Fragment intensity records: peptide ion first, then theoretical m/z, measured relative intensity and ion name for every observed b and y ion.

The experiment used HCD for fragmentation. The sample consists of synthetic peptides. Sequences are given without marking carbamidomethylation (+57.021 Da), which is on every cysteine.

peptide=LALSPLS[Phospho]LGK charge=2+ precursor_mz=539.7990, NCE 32
185.128 (100) "b2"
694.354 (56) "y6"
347.680 (41) "y6^2"
781.386 (41) "y7"
894.470 (32) "y8"
965.507 (21) "y9"
298.213 (17) "b3"
147.113 (12) "y1"
385.245 (10) "b4"
484.217 (8) "y4"
317.218 (6) "y3"
391.196 (6) "y7^2"
204.134 (5) "y2"
482.297 (3) "b5"

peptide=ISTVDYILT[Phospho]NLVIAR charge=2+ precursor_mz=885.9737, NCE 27
246.156 (100) "y2"
359.240 (95) "y3"
1370.708 (93) "y11"
1255.681 (83) "y10"
979.534 (79) "y8"
1092.618 (79) "y9"
458.309 (69) "y4"
792.414 (64) "b7"
175.119 (50) "y1"
685.436 (48) "y6"
866.450 (43) "y7"
516.266 (40) "b5"
679.330 (33) "b6"
201.123 (29) "b2"
571.393 (24) "y5"
1313.639 (22) "b11"
628.344 (20) "y10^2"
829.432 (17) "y14^2"
1469.776 (16) "y12"
401.239 (11) "b4"

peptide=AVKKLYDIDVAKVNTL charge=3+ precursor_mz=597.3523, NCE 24
523.798 (100) "b9^2"
645.393 (78) "y6"
859.488 (53) "y8"
829.977 (45) "b15^2"
744.461 (39) "y7"
573.332 (36) "b10^2"
810.472 (32) "y14^2"
466.284 (31) "b8^2"
409.742 (30) "b7^2"
779.454 (23) "b14^2"
132.102 (22) "y1"
574.356 (22) "y5"
171.113 (21) "b2"
233.150 (16) "y2"
818.477 (15) "b7"
1046.588 (13) "b9"
722.432 (11) "b13^2"
931.561 (11) "b8"
372.734 (10) "y7^2"
608.850 (9) "b11^2"
703.450 (9) "b6"
746.424 (8) "y13^2"
972.572 (8) "y9"
540.387 (6) "b5"
672.898 (5) "b12^2"
430.248 (3) "y8^2"
486.790 (3) "y9^2"
299.208 (2) "b3"
347.193 (2) "y3"
352.229 (2) "b6^2"
427.303 (2) "b4"
446.261 (2) "y4"
860.006 (2) "y15^2"
1087.599 (2) "y10"
1145.656 (2) "b10"
1216.694 (2) "b11"

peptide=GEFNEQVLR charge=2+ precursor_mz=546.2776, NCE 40
758.416 (100) "y6"
175.119 (83) "y1"
515.330 (74) "y4"
644.373 (68) "y5"
905.484 (61) "y7"
288.203 (55) "y2"
387.271 (44) "y3"
187.071 (43) "b2"

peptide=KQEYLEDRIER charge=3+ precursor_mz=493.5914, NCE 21
675.836 (100) "y10^2"
344.690 (40) "y5^2"
611.807 (35) "y9^2"
287.177 (9) "y4^2"
791.393 (9) "b6"
547.285 (8) "y8^2"
652.828 (7) "b10^2"
175.119 (4) "y1"
257.161 (2) "b2"
465.754 (2) "y7^2"
906.420 (2) "b7"
386.203 (1) "b3"
662.351 (1) "b5"